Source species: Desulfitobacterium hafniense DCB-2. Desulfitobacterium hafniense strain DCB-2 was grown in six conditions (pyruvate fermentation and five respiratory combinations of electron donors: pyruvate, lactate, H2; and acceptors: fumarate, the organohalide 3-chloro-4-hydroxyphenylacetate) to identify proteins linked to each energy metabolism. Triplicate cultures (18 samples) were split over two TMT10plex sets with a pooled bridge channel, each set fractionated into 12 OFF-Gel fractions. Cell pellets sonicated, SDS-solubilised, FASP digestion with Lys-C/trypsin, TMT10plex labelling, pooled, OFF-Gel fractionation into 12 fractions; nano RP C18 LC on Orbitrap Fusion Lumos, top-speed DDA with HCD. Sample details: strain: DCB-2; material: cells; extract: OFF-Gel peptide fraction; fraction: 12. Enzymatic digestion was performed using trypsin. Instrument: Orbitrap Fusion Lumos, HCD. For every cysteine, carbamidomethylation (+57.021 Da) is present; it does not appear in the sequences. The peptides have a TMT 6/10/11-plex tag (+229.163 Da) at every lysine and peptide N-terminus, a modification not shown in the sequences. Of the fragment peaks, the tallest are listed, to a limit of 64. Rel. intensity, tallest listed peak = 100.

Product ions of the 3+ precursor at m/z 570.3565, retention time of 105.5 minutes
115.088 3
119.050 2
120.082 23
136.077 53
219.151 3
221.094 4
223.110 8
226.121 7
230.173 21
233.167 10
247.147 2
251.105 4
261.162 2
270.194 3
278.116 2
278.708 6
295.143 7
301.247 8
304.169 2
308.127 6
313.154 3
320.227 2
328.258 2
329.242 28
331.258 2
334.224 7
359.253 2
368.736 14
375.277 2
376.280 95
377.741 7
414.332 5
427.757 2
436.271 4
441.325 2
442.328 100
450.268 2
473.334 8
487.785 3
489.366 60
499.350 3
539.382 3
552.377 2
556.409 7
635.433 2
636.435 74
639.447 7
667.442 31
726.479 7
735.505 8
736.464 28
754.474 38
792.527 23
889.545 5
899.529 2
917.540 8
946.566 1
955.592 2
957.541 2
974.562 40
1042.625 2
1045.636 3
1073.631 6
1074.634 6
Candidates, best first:
1) VLPQSYGVFIK - 0.99
Modified residues: only the fixed ones
Formula: C77[13C]8H135N15[15N]2O19
Monoisotopic mass: 1708.0329 Da
Backbone bonds with an ion: 10 of 10
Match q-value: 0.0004
Organism: Desulfitobacterium hafniense
Measured neutral mass: 1708.048 Da
Fragment ions: 120.082 -> imm(F), 136.077 -> imm(Y), 219.151 -> int. VF-CO, 221.094 -> int. YG, 223.110 -> int. SY-CO, 226.121 -> int. PQ, 230.173 -> tag ion, 233.167 -> int. FI-CO, 247.147 -> int. VF, 251.105 -> int. SY, 261.162 -> int. FI, 295.143 -> int. PQS-H2O, 301.247 -> a1, 304.169 -> int. GVF, 308.127 -> int. SYG, 313.154 -> int. PQS, 329.242 -> b1, 359.253 -> y1-NH3, 376.280 -> y1, 414.332 -> a2, 442.328 -> b2, 489.366 -> y2, 539.382 -> b3, 636.435 -> y3, 639.447 -> a4, 667.442 -> b4, 726.479 -> a5, 735.505 -> y4, 736.464 -> b5-H2O, 754.474 -> b5, 792.527 -> y5, 889.545 -> a6, 899.529 -> b6-H2O, 917.540 -> b6, 946.566 -> a7, 955.592 -> y6, 957.541 -> b7-NH3, 974.562 -> b7, 1042.625 -> y7, 1045.636 -> a8, 1073.631 -> b8, 1074.634 -> b8 13C